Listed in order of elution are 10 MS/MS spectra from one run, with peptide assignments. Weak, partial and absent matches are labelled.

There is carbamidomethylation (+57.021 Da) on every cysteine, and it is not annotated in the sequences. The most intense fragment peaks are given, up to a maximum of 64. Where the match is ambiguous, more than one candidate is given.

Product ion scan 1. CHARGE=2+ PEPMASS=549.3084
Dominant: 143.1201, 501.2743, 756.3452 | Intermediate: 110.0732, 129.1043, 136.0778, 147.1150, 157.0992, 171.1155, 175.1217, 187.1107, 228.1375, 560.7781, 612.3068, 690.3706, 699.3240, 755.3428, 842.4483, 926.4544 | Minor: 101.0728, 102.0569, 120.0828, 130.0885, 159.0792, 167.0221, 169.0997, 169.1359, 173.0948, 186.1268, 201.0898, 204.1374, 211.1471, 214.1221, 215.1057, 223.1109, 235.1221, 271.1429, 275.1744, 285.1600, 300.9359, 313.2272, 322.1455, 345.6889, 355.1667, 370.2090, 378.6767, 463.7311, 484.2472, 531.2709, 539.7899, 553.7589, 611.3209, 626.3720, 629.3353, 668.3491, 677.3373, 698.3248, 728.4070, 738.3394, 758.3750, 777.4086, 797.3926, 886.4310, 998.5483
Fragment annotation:
147.1150: y1
275.1744: y2
501.2743: y4
629.3353: y5
728.4070: y6
842.4483: y7
998.5483: y9
157.0992: b2
130.0885: y1-NH3
484.2472: y4-NH3
611.3209: y5-H2O
612.3068: y5-NH3
129.1043: a2
271.1429: int. GVN
355.1667: int. QPE
101.0728: Q immonium
102.0569: E immonium
Proposed peptide: VGVNVQPEQK (very high, 99%)
Mods: none
Calculated mass: 1096.5877 Da

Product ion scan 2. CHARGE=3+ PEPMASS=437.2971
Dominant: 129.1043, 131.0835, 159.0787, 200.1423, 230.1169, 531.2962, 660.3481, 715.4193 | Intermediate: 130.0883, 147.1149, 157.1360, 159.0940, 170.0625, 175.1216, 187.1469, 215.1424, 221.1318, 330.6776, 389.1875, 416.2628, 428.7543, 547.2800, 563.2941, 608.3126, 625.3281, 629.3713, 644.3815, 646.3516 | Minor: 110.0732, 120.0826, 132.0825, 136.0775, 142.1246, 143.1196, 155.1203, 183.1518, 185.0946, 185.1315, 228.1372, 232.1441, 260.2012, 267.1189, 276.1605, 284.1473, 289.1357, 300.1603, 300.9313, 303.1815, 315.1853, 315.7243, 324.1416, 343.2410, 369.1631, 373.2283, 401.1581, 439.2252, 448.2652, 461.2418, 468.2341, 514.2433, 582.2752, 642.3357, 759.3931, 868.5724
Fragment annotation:
147.1149: y1
868.5724: y8
130.0883: y1-NH3
Proposed peptide: KVTIVANLKPVK (low, 60%)

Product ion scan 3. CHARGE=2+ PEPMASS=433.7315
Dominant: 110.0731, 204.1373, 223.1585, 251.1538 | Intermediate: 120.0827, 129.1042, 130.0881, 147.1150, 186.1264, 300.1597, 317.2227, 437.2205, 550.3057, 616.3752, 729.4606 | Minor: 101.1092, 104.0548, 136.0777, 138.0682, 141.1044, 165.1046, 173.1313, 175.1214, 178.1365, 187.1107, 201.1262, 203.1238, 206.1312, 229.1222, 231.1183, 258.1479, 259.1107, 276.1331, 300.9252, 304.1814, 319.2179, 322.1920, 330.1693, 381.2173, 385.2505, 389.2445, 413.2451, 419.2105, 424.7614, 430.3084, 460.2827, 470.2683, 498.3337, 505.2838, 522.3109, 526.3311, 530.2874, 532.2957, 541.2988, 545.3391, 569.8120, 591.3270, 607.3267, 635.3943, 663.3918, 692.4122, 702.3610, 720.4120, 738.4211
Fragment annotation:
147.1150: y1
389.2445: y3
460.2827: y4
591.3270: y5
129.1042: y1-H2O
130.0881: y1-NH3
258.1479: y2-H2O
702.3610: y6-NH3
259.1107: b2-NH3
101.1092: K immonium
104.0548: M immonium
120.0827: F immonium
Proposed peptide: FQMALEK (high, 90%)
Mods: none
Calculated mass: 865.4368 Da
Looks chimeric with: HLADLLGK, 2+, precursor 433.76. Ions: y2 204.1373, b2 251.1538, y3 317.2227, b3 322.1920, y4 430.3084, b4 437.2205, y5 545.3391, b5 550.3057, y6 616.3752, b6 663.3918, b7 720.4120, y7 729.4606

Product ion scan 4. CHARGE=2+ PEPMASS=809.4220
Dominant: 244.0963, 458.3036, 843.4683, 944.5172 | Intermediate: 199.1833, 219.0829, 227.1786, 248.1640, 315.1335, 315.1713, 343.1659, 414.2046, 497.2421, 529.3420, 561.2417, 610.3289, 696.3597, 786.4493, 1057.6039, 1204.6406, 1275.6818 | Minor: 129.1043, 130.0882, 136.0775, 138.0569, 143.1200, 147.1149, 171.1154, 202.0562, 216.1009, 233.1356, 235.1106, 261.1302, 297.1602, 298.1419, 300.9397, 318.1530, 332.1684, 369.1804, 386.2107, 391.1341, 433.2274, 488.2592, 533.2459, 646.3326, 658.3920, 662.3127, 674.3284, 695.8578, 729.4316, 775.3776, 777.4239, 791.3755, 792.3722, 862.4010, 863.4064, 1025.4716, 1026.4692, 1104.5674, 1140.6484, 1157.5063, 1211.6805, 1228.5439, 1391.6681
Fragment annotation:
147.1149: y1
248.1640: y2
458.3036: y4
529.3420: y5
658.3920: y6
729.4316: y7
786.4493: y8
843.4683: y9
944.5172: y10
1057.6039: y11
1204.6406: y12
1275.6818: y13
244.0963: b3
343.1659: b4
414.2046: b5
561.2417: b6
674.3284: b7
775.3776: b8
129.1043: y1-H2O
130.0882: y1-NH3
1140.6484: y12-CH4SO
1211.6805: y13-CH4SO
497.2421: b6-CH4SO
610.3289: b7-CH4SO
216.1009: a3
315.1713: a4
386.2107: a5
533.2459: a6
646.3326: a7
777.4239: precursor-CH4SO(2+)
143.1200: int. AV-CO
171.1154: int. AV
219.0829: int. AM[Oxidation]
233.1356: int. M[Oxidation]I-CO
261.1302: int. M[Oxidation]I
298.1419: int. EAP
315.1335: int. GGAE
318.1530: int. VAM[Oxidation]
332.1684: int. AM[Oxidation]I
369.1804: int. AEAP
Proposed peptide: GDAVAM[Oxidation]ITGGAEAPITK (very high, 99%)
Mods: oxidation on M6
Calculated mass: 1616.8080 Da
From protein: 3-oxoacyl-[acyl-carrier-protein] synthase 2 (fabF, A0A1D2KUI8)

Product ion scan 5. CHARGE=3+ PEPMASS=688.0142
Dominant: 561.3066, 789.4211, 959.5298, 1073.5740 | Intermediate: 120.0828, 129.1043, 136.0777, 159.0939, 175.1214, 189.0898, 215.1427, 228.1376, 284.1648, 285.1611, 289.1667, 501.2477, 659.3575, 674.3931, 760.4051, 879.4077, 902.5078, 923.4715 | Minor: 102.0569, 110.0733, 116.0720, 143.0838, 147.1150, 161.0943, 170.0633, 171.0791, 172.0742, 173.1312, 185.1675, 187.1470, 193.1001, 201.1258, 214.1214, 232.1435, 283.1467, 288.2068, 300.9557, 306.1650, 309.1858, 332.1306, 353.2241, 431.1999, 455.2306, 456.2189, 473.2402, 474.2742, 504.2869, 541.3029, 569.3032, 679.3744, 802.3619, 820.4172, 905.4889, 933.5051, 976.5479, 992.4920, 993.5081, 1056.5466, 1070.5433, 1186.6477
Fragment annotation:
175.1214: y1
232.1435: y2
474.2742: y4
659.3575: y6
760.4051: y7
923.4715: y8
1070.5433: y9
879.4077: b8
992.4920: b9
431.1999: b8-H2O(2+)
102.0569: a1
285.1611: int. NGL
110.0733: H immonium
120.0828: F immonium
136.0777: Y immonium
Proposed peptide: EEHQIANGLFYTGQLEGR (high, 90%)
Mods: none
Calculated mass: 2060.9916 Da
From protein: 5'-methylthioadenosine/S-adenosylhomocysteine nucleosidase (mtnN, A0A1D2L038)

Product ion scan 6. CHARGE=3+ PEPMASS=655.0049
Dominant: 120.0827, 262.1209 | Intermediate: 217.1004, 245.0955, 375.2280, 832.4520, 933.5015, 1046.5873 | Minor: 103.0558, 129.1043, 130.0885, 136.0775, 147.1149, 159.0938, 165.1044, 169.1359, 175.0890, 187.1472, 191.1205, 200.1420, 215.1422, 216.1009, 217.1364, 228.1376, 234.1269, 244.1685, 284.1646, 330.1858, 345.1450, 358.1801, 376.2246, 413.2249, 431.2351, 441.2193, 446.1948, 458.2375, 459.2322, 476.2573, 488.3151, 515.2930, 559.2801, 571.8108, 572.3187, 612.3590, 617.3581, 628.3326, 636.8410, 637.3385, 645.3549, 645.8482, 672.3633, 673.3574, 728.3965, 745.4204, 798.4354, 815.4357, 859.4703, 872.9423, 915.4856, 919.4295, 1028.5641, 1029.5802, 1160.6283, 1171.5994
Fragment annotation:
147.1149: y1
612.3590: y5
798.4354: y6
815.4357: y13(2+)
872.9423: y14(2+)
919.4295: b8
129.1043: y1-H2O
130.0885: y1-NH3
191.1205: a2
120.0827: F immonium
159.0938: W immonium
Proposed peptide: AFDNEKVDFVWNHTIK (high, 90%)
Mods: none
Calculated mass: 1961.9636 Da
From protein: Thioredoxin reductase (trxB, A0A1D2LGG2)
Looks chimeric with: FNLTSQEILDK, 2+, precursor 654.36. Ions: b2 262.1209, y3 375.2280, b4 476.2573, y4 488.3151, y5 617.3581, y6 745.4204, y7 832.4520, y8 933.5015, y9 1046.5873, y10 1160.6283

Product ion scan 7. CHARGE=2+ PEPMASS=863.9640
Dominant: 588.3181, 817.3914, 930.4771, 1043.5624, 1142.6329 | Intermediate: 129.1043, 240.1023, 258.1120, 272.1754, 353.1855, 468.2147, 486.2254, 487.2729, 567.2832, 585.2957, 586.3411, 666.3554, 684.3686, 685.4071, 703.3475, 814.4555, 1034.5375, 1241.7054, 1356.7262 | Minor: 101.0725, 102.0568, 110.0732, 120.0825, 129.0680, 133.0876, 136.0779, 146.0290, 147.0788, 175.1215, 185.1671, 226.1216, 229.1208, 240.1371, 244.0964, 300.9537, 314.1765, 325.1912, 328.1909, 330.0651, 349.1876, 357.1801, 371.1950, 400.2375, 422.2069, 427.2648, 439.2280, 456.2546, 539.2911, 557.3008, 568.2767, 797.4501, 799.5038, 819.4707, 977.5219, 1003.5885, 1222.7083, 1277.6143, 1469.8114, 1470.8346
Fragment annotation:
175.1215: y1
349.1876: y3
588.3181: y6
703.3475: y7
817.3914: y8
930.4771: y9
1043.5624: y10
1142.6329: y11
1241.7054: y12
1356.7262: y13
1469.8114: y14
258.1120: b2
371.1950: b3
486.2254: b4
585.2957: b5
684.3686: b6
797.4501: b7
240.1023: b2-H2O
353.1855: b3-H2O
468.2147: b4-H2O
567.2832: b5-H2O
666.3554: b6-H2O
102.0568: a1
557.3008: a5
229.1208: int. LD
240.1371: int. PAA
314.1765: int. DVV
328.1909: int. LDV
357.1801: int. QLD
456.2546: int. QLDV
101.0725: Q immonium
Proposed peptide: EQLDVVLLNDPAASSR (very high, 99%)
Mods: none
Calculated mass: 1725.8897 Da
From protein: Serine acetyltransferase (cysE, A0A1D2KCX0)
Looks chimeric with: EKVNQLTEQLENEGYEVVSQPR, 3+, precursor 863.78. Ions: y2 272.1754, y3 400.2375, y4 487.2729, y5 586.3411, y6 685.4071, y7 814.4555, y8 977.5219, y9 1034.5375

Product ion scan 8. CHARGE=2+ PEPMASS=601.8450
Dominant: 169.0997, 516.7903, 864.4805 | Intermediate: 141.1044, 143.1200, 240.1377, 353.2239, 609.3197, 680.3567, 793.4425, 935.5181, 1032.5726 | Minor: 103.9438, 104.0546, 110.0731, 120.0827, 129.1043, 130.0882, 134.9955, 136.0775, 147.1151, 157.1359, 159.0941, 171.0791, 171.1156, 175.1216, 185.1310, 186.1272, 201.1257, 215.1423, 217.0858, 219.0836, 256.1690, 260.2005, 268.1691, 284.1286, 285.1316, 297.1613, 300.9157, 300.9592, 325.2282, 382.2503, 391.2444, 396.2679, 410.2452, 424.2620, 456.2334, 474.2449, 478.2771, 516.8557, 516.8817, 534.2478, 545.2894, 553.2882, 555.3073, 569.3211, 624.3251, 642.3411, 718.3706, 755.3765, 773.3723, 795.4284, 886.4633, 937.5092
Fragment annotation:
147.1151: y1
260.2005: y2
391.2444: y3
478.2771: y4
609.3197: y5
680.3567: y6
793.4425: y7
864.4805: y8
935.5181: y9
1032.5726: y10
516.7903: y10(2+)
171.1156: b2
268.1691: b3
410.2452: b5
129.1043: y1-H2O
130.0882: y1-NH3
143.1200: a2
382.2503: a5
141.1044: int. PA-CO
157.1359: int. AL-CO
169.0997: int. PA
185.1310: int. AL
219.0836: int. MS
240.1377: int. PAA
256.1690: int. AAL
353.2239: int. IPAA
424.2620: int. PAALA
555.3073: int. PAALAM
104.0546: M immonium
Proposed peptide: GIPAALAMSMLK (very high, 99%)
Mods: none
Calculated mass: 1201.6563 Da

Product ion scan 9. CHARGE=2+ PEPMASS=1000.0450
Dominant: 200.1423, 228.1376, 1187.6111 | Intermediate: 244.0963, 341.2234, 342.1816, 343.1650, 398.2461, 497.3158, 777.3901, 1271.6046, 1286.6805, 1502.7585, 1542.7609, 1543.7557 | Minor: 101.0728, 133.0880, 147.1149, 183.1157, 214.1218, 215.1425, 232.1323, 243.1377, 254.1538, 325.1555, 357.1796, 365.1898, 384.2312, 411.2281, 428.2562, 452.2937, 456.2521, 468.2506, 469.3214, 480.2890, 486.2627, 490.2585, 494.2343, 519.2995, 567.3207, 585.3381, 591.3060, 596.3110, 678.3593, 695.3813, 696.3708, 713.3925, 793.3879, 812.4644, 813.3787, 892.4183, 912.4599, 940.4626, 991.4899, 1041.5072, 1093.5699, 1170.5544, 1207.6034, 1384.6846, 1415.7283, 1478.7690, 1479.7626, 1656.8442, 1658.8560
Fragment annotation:
147.1149: y1
490.2585: y4
591.3060: y5
777.3901: y6
892.4183: y7
991.4899: y8
1187.6111: y10
1286.6805: y11
1415.7283: y12
1502.7585: y13
1658.8560: y15
228.1376: b2
341.2234: b3
398.2461: b4
497.3158: b5
713.3925: b7
812.4644: b8
480.2890: b5-NH3
567.3207: b6-NH3
695.3813: b7-H2O
696.3708: b7-NH3
200.1423: a2
469.3214: a5
411.2281: int. PVVD
Proposed peptide: NILGVSEVPVVDWTDVEK (high, 90%)
Mods: none
Calculated mass: 1998.0310 Da
Looks chimeric with: VNQIGTLTETFDAIEM[Oxidation]AK, 2+, precursor 999.01. Ions: b2 214.1218, b3 342.1816, y3 365.1898, y4 494.2343, y6 678.3593, y7 793.3879, y8 940.4626, y9 1041.5072, y10 1170.5544, y11 1271.6046, y12 1384.6846, y14 1542.7609

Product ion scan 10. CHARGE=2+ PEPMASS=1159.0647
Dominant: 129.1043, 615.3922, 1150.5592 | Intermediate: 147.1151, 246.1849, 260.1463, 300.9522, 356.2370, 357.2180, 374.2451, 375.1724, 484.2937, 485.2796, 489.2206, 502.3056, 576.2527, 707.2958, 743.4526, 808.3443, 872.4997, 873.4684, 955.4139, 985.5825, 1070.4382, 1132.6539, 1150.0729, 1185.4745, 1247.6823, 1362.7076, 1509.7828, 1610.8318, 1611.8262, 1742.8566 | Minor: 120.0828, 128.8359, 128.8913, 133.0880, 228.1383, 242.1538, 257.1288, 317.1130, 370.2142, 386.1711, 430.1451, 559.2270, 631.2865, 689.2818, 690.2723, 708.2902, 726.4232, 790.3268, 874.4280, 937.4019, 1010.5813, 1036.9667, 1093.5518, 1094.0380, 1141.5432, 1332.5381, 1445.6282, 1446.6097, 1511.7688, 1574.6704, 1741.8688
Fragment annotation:
147.1151: y1
246.1849: y2
374.2451: y3
502.3056: y4
615.3922: y5
743.4526: y6
872.4997: y7
985.5825: y8
1132.6539: y9
1247.6823: y10
1362.7076: y11
1509.7828: y12
1610.8318: y13
1741.8688: y14
260.1463: b2
375.1724: b3
489.2206: b4
576.2527: b5
707.2958: b6
808.3443: b7
955.4139: b8
1070.4382: b9
1185.4745: b10
1332.5381: b11
1445.6282: b12
1574.6704: b13
129.1043: y1-H2O
356.2370: y3-H2O
357.2180: y3-NH3
484.2937: y4-H2O
485.2796: y4-NH3
726.4232: y6-NH3
559.2270: b5-NH3
689.2818: b6-H2O
690.2723: b6-NH3
790.3268: b7-H2O
937.4019: b8-H2O
1150.5592: precursor-NH3(2+)
228.1383: int. QV
242.1538: int. QL
257.1288: int. QQ
317.1130: int. DNS
370.2142: int. QLQ
120.0828: F immonium
1611.8262: y13 M+1
Proposed peptide: MKDNSMTFDDFLEQLQQVK (very high, 99%)
Mods: none
Calculated mass: 2316.0766 Da
From protein: Signal recognition particle protein (ffh, A0A1D2K7G6)

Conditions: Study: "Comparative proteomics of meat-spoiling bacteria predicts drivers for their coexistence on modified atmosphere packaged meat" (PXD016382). Five meat-spoiling bacteria (Brochothrix thermosphacta and four lactic acid bacteria of the genera Carnobacterium and Leuconostoc) were grown in a meat simulation medium under constant aeration with air, 100% N2, 30% CO2/70% O2 or 30% CO2/70% N2. The study asks how oxygen and carbon dioxide reshape each species' proteome, using label-free quantitative proteomics of exponential-phase cells from triplicate cultures. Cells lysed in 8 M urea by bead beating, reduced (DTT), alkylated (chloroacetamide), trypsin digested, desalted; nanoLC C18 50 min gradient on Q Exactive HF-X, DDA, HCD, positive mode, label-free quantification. Conditions of this sample: material: bacterial cells; medium: meat simulation medium; time: exponential growth phase. Protease used: trypsin. Fragmentation was carried out by HCD, with Q Exactive HF-X as the instrument.